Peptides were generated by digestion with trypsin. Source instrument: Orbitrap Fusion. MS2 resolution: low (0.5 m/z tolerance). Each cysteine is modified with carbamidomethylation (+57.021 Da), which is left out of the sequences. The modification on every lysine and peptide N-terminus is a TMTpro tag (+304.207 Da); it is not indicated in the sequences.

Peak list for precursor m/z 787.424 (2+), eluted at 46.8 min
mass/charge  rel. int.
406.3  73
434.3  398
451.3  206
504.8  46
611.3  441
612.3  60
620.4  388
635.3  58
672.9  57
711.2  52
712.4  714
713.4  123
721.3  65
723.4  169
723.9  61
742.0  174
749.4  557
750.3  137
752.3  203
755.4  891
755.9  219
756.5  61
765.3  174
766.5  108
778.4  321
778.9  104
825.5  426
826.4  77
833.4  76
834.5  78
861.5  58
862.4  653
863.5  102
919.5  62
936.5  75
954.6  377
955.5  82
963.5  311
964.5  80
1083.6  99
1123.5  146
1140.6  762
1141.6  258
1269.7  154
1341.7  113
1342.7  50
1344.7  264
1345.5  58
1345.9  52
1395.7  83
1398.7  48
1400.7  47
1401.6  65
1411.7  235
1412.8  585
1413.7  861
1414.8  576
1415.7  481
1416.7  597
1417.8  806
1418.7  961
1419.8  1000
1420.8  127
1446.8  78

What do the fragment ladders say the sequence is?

Taking the precursor at m/z 787.424 with its charge of 2+, we get a neutral mass of 1572.833 Da.

Stepping through the y ions from the C-terminus, beginning from water plus a proton (19.018):
y1 451.3: +432.3 = K(+304.21)
y2 611.3: +160.0 = C(+57.02)
y3 712.4: +101.1 = T
y4 825.5: +113.1 = L/I
y5 954.6: +129.1 = E
y6 1083.6: +129.0 = E
y7 1140.6: +57.0 = G
From the last y ion to the whole peptide (MH+): 433.2 = E with the terminal +304.21

b ladder, read from the N-terminal end, beginning with a proton (1.007):
b1 434.3: +433.3 = E with the terminal +304.21
b? 620.4: +186.1 = perhaps W, or A + D, or E + G, or S + V (order unknown)
b? 749.4: +129.0 = E
b? 862.4: +113.0 = L/I
b? 963.5: +101.1 = T
b? 1123.5: +160.0 = C(+57.02)
Last b -> MH+ - H2O (whole peptide): 432.3 = K(+304.21)

The match is EGEEITCK (calculated mass 1572.831 Da). Note that the steps do not separate L from I.

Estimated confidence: very high, 99%
Identified fragments: {"a1": 406.3, "b1": 434.3, "y1": 451.3, "y2": 611.3, "y2 13C": 612.3, "b3": 620.4, "y3": 712.4, "y3 13C": 713.4, "a4": 721.3, "b4": 749.4, "b4 13C": 750.3, "p-H2O(2+)": 778.4, "y4": 825.5, "y4 13C": 826.4, "a5": 834.5, "b5": 862.4, "b5 13C": 863.5, "y5-H2O": 936.5, "y5": 954.6, "y5 13C": 955.5, "b6": 963.5, "b6 13C": 964.5, "y6": 1083.6, "b7": 1123.5, "y7": 1140.6, "y7 13C": 1141.6}